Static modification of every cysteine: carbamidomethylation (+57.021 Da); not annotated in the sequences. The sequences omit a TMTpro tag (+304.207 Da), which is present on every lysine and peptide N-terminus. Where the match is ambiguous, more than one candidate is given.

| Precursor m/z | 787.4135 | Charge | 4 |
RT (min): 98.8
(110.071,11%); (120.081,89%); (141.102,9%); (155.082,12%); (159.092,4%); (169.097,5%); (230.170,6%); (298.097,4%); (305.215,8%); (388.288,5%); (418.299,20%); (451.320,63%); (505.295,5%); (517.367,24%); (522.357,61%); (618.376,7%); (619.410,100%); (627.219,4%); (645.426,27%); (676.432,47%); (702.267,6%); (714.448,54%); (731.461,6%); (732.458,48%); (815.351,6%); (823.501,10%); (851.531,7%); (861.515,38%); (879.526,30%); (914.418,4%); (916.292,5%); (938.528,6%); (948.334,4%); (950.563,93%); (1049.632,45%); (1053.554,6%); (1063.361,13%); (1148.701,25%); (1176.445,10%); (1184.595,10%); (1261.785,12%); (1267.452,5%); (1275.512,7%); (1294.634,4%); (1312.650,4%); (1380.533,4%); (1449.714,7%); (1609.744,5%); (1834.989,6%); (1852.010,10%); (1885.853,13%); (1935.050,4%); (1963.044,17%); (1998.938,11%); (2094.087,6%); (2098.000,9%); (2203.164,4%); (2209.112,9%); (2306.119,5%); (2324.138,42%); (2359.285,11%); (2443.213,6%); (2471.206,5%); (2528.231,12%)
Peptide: LVQSFAVVLFECHQMDDFGPAK, probability 99%
Calculated monoisotopic mass: 3145.6226 Da; Share of listed intensity explained: 89%; Backbone bonds with an ion: 20 of 21; Protein match: SBF1/SBF2 domain-containing protein (6430548M08Rikl, A6IZL7)
Peak assignments:
ion	m/z
Imm-H	110.071
Imm-F	120.081
int. PA-CO	141.102
int. GP	155.082
int. PA	169.097
int. CH	298.097
tag ion	305.215
b1	418.299
y1	451.320
b2	517.367
y2	522.357
y3	619.410
b3	645.426
y4	676.432
b4-H2O	714.448
b4	732.458
y5	823.501
a5	851.531
b5-H2O	861.515
b5	879.526
y6	938.528
b6	950.563
b7	1049.632
y7	1053.554
b8	1148.701
y8	1184.595
b9	1261.785
y9-H2O	1294.634
y9	1312.650
y10	1449.714
y11	1609.744
b13	1834.989
y13	1885.853
a14	1935.050
b14	1963.044
y14	1998.938
b15	2094.087
y15	2098.000
b16	2209.112
b17-H2O	2306.119
b17	2324.138
a18	2443.213
b18	2471.206
b19	2528.231

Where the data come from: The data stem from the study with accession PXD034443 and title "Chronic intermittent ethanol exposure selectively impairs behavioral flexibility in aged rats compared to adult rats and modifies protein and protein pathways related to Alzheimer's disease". Derived from Rattus norvegicus. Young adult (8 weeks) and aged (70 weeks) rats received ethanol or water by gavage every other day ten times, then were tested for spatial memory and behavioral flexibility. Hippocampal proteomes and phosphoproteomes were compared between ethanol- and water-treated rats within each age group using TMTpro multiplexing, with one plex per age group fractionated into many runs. Sample details: material: hippocampus; time: young adult (8 weeks old at start); tmt mix: ethanol gavage and water gavage rats; fraction: 16. Digestion enzyme: trypsin. These spectra were measured on Q Exactive HF.